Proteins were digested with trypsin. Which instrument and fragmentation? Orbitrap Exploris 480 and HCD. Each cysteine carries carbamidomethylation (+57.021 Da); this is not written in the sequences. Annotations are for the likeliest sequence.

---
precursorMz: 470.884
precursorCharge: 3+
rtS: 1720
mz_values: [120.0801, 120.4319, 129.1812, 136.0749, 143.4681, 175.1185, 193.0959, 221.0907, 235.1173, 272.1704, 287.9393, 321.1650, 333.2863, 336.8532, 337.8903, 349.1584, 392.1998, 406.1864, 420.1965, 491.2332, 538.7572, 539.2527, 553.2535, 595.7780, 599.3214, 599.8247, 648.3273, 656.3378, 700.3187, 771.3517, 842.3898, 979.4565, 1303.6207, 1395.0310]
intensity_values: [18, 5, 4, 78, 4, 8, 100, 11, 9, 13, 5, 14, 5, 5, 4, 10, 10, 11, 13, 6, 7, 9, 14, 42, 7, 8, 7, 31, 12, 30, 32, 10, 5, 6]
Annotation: y1 +R (175.1185) | y3 +AC (406.1864) | y4 +F (553.2535) | y5 +F (700.3187) | y6 +A (771.3517) | y7 +A (842.3898) | y8 +H (979.4565) | y11(2+) +GGP (595.7780) | b2 +GY (221.0907) | b11(2+) (538.7572) | a2 (193.0959) | internal PH (235.1173) | internal GGPH (349.1584) | immonium F (120.0801) | immonium Y (136.0749)
Interpretation: GYGGPHAAFFACR
Match probability: 99%
Bond coverage: 9 of 12 | Observed mass: 1409.630 Da | Peptide ends: one end was not made by the enzyme | Order not shown by the fragments: G1-Y2, G3-P5